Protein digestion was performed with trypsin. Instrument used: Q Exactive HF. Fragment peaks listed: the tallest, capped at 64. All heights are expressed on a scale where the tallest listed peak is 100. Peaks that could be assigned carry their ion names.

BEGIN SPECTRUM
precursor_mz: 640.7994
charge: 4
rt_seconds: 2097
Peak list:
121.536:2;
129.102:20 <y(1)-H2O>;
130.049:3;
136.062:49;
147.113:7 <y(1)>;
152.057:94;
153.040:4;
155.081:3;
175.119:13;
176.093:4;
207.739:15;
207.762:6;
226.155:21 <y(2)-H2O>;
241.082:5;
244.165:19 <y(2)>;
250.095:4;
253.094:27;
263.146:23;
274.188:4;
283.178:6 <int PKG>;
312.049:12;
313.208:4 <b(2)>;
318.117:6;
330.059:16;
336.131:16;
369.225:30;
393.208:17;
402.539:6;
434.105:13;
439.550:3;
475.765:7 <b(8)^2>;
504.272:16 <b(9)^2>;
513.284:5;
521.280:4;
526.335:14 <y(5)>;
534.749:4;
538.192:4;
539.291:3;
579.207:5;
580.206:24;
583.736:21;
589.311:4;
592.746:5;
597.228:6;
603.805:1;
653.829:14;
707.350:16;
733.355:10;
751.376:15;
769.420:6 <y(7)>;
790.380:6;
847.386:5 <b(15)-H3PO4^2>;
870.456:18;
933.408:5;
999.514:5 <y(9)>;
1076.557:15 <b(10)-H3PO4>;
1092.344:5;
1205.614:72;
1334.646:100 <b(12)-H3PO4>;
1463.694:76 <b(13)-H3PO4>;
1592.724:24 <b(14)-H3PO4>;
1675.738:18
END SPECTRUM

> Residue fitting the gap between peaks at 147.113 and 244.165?
Gap: 97.052 | Match: proline (P) | Residue mass: 97.053

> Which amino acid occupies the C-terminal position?
Lysine (K)

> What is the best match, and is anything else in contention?
RRPPKGEEGS(ph)EEEETENGPKPK
Posterior probability: 98%